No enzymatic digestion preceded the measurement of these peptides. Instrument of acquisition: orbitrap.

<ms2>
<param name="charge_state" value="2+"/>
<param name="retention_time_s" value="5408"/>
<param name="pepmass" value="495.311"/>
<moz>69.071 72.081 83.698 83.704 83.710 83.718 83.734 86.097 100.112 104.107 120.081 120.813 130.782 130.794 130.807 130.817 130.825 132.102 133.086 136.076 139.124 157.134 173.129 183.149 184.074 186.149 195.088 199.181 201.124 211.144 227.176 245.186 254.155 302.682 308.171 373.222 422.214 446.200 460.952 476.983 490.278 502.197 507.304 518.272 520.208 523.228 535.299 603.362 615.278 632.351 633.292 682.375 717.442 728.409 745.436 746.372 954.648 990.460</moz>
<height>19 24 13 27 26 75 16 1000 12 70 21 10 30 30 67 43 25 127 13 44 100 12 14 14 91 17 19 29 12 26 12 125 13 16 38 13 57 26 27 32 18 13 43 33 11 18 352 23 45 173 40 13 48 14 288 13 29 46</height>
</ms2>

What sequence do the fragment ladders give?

The precursor, m/z 495.311 with charge state 2+, has neutral mass 988.607 Da.

b ladder as read from the N-terminus, with a proton (1.007) as the base:
b2 195.088: +194.081 = tentatively G + H, order unknown
b3 308.171: +113.083 = L/I
b4 422.214: +114.043 = N
b5 535.299: +113.085 = L/I
b6 632.351: +97.052 = P
b7 745.436: +113.085 = L/I
What remains between the final b ion and the whole peptide (MH+, less water)? 226.17 = perhaps L/I + L/I

From these steps alone: [194.081]LNLPL[226.17]. L = Leu or Ile.

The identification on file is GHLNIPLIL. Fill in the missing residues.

- GH: calculated 194.080, observed 194.081
- IL: calculated 226.168, observed 226.17
Peptide mass: 988.607 Da (calculated).

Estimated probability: 0.99
Ions assigned:
mz,ion
86.097,imm(L/I)
132.102,y1
183.149,internal-IP-CO
195.088,b2
211.144,internal-IP
227.176,y2-H2O
245.186,y2
308.171,b3
373.222,b7(2+)
422.214,b4
507.304,a5
518.272,b5-NH3
535.299,b5
632.351,b6
717.442,a7
728.409,b7-NH3
745.436,b7